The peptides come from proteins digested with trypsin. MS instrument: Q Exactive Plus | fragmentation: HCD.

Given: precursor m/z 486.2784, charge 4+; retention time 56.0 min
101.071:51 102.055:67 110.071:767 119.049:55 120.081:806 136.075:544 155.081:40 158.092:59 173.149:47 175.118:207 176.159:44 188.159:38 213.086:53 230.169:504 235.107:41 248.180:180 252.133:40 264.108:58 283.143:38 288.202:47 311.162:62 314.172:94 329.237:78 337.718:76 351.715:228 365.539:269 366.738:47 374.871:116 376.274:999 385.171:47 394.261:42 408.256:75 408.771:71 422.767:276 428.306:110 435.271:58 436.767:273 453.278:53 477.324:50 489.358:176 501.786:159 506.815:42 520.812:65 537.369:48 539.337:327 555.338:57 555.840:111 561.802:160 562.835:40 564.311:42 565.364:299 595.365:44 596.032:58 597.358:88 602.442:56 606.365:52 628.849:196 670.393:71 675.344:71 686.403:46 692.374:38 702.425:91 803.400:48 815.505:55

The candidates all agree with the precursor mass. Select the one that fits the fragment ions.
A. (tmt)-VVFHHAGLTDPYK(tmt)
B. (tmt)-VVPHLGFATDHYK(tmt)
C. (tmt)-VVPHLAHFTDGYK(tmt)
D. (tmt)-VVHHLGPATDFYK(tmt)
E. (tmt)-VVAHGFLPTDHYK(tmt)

D ((tmt)-VVHHLGPATDFYK(tmt)). b and y ions matched to peaks: 4 for A, 4 for B, 4 for C, 13 for D and 4 for E.

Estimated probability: 0.99
Fragment annotation: y1 at 376.27 | y2 at 539.34 | y3 at 686.40 | b1 at 329.24 | b2 at 428.31 | b3 at 565.36 | b4 at 702.43 | b4 2+ at 351.72 | b5 at 815.51 | b5 2+ at 408.26 | b6 2+ at 436.77 | b8 2+ at 520.81 | b10 2+ at 628.85 | a3 at 537.37 | internal GP at 155.08 | internal PATD at 385.17 | immonium H at 110.07 | immonium F at 120.08 | immonium Y at 136.08 | cleaved tag at 230.17